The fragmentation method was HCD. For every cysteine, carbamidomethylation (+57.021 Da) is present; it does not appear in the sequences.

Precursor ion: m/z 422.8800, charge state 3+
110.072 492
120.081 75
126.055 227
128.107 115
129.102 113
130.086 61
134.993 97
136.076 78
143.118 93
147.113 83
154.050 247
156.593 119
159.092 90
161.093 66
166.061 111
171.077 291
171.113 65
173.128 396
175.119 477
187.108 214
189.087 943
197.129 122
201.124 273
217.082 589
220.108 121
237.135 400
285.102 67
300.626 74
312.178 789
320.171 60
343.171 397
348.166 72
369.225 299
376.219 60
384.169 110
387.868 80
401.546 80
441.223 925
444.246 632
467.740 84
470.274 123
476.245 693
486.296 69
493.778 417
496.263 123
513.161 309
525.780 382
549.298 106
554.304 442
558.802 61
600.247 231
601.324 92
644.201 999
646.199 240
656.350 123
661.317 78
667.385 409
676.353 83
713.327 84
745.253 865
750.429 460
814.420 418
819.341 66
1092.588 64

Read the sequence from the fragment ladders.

A precursor at m/z 422.8800 with charge 3+ means a neutral mass of 1265.618 Da.

y ladder (C-terminus first), start = water + proton (19.018):
y1 175.119: +156.101 = R
y2 312.178: +137.059 = H
y3 441.223: +129.045 = E
y4 554.304: +113.081 = L/I
y5 667.385: +113.081 = L/I
y6 814.420: +147.035 = M(+15.99)
MH+ minus the last y ion: 452.21 = a gap, left open

b series, N-terminal residue first, counted from a proton (1.007):
b2 217.082: +216.075 = possibly D + T, or E + S
b? 600.247: +383.165 = a gap, left open
b? 713.327: +113.080 = L/I

Between the cleavages of b 217.082 and y 814.420, by the precursor mass: 236.13 = possibly H + V

These singly charged ions give only part of the sequence: <gap 216.075><gap 236.13>M(ox)LLEHR. L is written for L/I.

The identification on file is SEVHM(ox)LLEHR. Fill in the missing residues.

Gap 216.075 -> SE (216.075)
Gap 236.13 -> VH (236.127)
The whole peptide comes to 1265.619 Da, against 1265.618 measured.

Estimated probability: 0.99
Fragment ions: Imm-H = 110.072 | y2^2 = 156.593 | y1 = 175.119 | a2 = 189.087 | b2 = 217.082 | int. VH = 237.135 | int. HM(ox) = 285.102 | b5^2 = 300.626 | y2 = 312.178 | b6-H2O^2 = 348.166 | int. VHM(ox) = 384.169 | precursor-CH4SO^3 = 401.546 | y3 = 441.223 | y7-CH4SO^2 = 444.246 | y7^2 = 476.245 | y8-CH4SO^2 = 493.778 | y8^2 = 525.780 | y4 = 554.304 | b5 = 600.247 | y5 = 667.385 | b6 = 713.327 | y6-CH4SO = 750.429 | y6 = 814.420